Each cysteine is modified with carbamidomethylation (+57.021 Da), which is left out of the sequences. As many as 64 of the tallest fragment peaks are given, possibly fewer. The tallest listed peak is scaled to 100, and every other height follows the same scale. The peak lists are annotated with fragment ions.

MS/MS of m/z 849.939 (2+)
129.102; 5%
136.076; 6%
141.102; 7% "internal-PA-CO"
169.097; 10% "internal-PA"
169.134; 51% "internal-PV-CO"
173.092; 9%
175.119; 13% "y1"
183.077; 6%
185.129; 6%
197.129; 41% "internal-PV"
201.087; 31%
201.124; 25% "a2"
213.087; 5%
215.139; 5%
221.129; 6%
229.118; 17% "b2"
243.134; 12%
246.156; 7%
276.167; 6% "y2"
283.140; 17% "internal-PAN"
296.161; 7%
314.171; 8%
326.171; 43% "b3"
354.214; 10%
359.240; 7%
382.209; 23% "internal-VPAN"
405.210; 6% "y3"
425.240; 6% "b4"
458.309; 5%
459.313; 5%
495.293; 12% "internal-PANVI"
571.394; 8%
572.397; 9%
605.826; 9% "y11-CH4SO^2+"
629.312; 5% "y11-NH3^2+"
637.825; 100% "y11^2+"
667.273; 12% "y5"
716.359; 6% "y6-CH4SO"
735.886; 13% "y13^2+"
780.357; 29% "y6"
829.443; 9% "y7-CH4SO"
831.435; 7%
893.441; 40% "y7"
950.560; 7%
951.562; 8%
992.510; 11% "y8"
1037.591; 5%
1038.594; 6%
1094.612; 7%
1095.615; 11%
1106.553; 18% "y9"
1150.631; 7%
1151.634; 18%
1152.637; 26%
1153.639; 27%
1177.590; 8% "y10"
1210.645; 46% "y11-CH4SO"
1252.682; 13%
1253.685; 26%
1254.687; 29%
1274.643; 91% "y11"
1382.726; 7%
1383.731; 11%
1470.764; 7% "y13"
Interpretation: DIPVPANVIIM(ox)DETR
Assignment confidence: secure
Modifications: oxidation on M11
Bonds covered: 12 of 14
From protein: Large ribosomal subunit protein bL25 (rplY, A0AA86AL29)
Species: Sulfurospirillum multivorans
Order not shown by the fragments: D1-I2, M11-D12

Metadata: Organisms in this study: Sulfurospirillum multivorans and Sulfurospirillum cavolei NBRC 109482. The sample: material: cells; extract: crude extract, short SDS gel cleanup. The sample was digested using trypsin. MS2 spectra: HCD, acquired on Orbitrap Fusion.